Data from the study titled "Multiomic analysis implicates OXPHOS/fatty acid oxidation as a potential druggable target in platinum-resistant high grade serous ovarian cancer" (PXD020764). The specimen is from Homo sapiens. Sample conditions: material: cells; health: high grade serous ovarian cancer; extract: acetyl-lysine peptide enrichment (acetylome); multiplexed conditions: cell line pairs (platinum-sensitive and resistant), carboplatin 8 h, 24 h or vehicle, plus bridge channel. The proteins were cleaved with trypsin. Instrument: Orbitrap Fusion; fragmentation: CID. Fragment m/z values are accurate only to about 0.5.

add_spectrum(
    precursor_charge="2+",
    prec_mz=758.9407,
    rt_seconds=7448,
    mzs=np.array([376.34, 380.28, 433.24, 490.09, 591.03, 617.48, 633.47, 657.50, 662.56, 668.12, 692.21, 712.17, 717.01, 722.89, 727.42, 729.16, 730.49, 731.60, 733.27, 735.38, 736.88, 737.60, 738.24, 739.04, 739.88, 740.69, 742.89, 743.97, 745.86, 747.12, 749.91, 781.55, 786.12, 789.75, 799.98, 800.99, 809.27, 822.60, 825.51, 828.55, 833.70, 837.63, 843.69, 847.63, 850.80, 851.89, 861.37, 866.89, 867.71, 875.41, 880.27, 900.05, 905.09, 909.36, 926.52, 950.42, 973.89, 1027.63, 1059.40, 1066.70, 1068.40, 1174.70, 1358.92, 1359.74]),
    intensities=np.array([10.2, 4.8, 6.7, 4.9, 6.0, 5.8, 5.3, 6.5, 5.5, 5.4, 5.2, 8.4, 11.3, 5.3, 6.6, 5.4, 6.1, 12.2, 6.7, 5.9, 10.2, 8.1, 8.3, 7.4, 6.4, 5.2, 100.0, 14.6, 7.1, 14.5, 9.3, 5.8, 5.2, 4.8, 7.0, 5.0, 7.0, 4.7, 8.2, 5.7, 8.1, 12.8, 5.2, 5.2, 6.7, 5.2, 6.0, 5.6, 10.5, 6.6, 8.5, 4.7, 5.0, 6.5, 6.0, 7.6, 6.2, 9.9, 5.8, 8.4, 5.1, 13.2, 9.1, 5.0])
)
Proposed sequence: [TMT6plex]-LFTAYLQLYR, probability 90%
Modifications: a TMT 6/10/11-plex tag on the N-terminus; Formula: C71[13C]4H114N15[15N]O17; Calculated mass: 1515.8652 Da; Precursor mass error: +1.1 ppm; Explained intensity: 12%; Protein: DNA-directed RNA polymerase I subunit RPA1 (POLR1A, O95602); Location: 784-793; Taxon: Homo sapiens
Fragment matches:
926.52 y7
1027.63 y8
1174.70 y9
662.56 b4
825.51 b5
1066.70 b7
433.24 y3-H2O
749.91 precursor-H2O++